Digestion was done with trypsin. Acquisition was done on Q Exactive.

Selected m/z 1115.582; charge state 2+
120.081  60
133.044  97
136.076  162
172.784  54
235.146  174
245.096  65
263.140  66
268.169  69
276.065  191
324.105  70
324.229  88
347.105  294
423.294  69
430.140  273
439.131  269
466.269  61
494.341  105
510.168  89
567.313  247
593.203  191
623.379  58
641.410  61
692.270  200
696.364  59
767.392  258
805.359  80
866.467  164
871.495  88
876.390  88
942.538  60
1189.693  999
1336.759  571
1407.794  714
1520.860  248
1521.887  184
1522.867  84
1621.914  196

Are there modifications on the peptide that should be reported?
The answer is yes: carbamidomethylation on C3.

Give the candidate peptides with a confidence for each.
VYC(cam)DATIAFPLLVAETFATK 99%

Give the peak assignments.
120.08 -> imm. F; 133.04 -> imm. C(cam); 136.08 -> imm. Y; 235.15 -> a2; 263.14 -> b2; 276.07 -> C(cam)D internal; 324.11 -> YC(cam) internal; 324.23 -> PLL internal; 347.11 -> C(cam)DA internal; 439.13 -> YC(cam)D internal; 466.27 -> y4; 510.17 -> YC(cam)DA internal; 567.31 -> y5; 623.38 -> PLLVAE internal; 692.27 -> b6-H2O; 696.36 -> y6; 767.39 -> y7; 805.36 -> b7-H2O; 866.47 -> y8; 876.39 -> b8-H2O; 1189.69 -> y11; 1336.76 -> y12; 1407.79 -> y13; 1520.86 -> y14; 1621.91 -> y15

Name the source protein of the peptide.
Deoxyhypusine synthase (DHS, Q9FI94), residues 340 to 359; it is shared, with other genes numbering 2.

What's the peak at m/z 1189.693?
The ion observed at m/z 1189.693 is y11. It represents the last 11 residues (PLLVAETFATK), charge 1+.

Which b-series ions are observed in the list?
b2.